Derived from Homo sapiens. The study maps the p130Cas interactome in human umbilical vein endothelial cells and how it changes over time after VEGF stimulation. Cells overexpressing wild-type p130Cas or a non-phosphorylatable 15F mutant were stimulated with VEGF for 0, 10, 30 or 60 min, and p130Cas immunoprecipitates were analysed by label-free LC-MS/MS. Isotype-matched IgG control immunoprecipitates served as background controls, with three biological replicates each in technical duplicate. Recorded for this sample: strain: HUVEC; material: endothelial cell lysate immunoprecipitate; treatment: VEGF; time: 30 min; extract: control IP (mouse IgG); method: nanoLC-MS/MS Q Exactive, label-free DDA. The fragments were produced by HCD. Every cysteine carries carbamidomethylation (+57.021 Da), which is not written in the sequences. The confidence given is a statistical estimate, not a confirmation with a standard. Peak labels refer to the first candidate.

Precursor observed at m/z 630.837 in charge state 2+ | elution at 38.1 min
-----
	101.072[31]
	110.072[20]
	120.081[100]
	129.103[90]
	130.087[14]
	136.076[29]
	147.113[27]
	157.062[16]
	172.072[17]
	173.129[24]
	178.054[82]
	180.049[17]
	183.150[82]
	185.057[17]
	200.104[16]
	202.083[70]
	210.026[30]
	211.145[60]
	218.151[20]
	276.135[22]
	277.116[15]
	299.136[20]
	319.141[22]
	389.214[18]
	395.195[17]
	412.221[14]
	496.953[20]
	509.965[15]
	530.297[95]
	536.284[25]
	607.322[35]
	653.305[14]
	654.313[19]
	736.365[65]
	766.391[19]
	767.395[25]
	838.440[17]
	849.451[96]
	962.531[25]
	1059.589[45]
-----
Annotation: [(120.081, "imm F"), (129.103, "y1-H2O"), (130.087, "y1-NH3"), (147.113, "y1"), (172.072, "GN internal"), (183.150, "PL-CO internal"), (185.057, "b2-NH3"), (202.083, "b2"), (211.145, "PL internal"), (218.151, "y2"), (276.135, "AFG internal"), (299.136, "b3"), (319.141, "FGN internal"), (389.214, "y4"), (395.195, "b4-NH3"), (412.221, "b4"), (530.297, "y10²⁺"), (536.284, "y5"), (607.322, "y6"), (736.365, "y7"), (849.451, "y8"), (962.531, "y9"), (1059.589, "y10")]
Proposed sequence: SNPLLEAFGNAK
How sure: 0.99
Backbone bonds with an ion: 9 of 11
Measured neutral mass: 1259.659 Da
Residues the ladder does not order: S1-N2, G9-N10